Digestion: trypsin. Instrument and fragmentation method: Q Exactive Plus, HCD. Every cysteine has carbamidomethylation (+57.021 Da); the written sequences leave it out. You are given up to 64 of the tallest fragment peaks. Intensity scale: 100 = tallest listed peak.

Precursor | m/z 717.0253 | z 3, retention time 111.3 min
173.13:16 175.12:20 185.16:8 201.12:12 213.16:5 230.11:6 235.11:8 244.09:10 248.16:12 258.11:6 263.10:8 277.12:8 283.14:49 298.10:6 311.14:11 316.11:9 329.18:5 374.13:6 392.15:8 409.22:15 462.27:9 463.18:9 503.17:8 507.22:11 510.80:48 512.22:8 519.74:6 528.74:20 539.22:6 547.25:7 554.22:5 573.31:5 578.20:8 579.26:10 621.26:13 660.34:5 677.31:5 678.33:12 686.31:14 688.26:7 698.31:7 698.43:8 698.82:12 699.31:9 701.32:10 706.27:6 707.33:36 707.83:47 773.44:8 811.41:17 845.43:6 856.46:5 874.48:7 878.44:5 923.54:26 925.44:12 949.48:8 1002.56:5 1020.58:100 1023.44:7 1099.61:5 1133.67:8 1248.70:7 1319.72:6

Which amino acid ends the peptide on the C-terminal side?
It is lysine (K).

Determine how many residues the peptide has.
A total of 18 residues.

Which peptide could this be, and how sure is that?
FYQDFEADIPPQHLSLTK
Match confidence: 99%

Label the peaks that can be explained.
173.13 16 ?
175.12 20 ?
185.16 8 ?
201.12 12 ?
213.16 5 ?
230.11 6 ?
235.11 8 ?
244.09 10 ?
248.16 12 y2
258.11 6 ?
263.10 8 ?
277.12 8 ?
283.14 49 a2
298.10 6 int. EAD-H2O
311.14 11 b2
316.11 9 int. EAD
329.18 5 ?
374.13 6 int. DFE-H2O
392.15 8 int. DFE
409.22 15 ?
462.27 9 y8²⁺
463.18 9 int. DFEA
503.17 8 ?
507.22 11 ?
510.80 48 y9²⁺
512.22 8 ?
519.74 6 ?
528.74 20 ?
539.22 6 ?
547.25 7 ?
554.22 5 b4
573.31 5 ?
578.20 8 ?
579.26 10 ?
621.26 13 ?
660.34 5 int. PPQHLS
677.31 5 ?
678.33 12 ?
686.31 14 ?
688.26 7 ?
698.31 7 ?
698.43 8 y6
698.82 12 ?
699.31 9 ?
701.32 10 ?
706.27 6 ?
707.33 36 ?
707.83 47 ?
773.44 8 ?
811.41 17 ?
845.43 6 ?
856.46 5 ?
874.48 7 ?
878.44 5 ?
923.54 26 y8
925.44 12 ?
949.48 8 ?
1002.56 5 y9-H2O
1020.58 100 y9
1023.44 7 ?
1099.61 5 ?
1133.67 8 y10
1248.70 7 y11
1319.72 6 y12

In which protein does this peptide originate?
Secretory carrier-associated membrane protein 5 (Scamp5, Q9JKD3), residues 21 to 38.

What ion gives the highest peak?
Ion y9 is the peak at m/z 1020.58: the last 9 residues (PPQHLSLTK), charge 1+.

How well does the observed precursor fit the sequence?
Expected m/z 717.0249; deviation +0.6 ppm.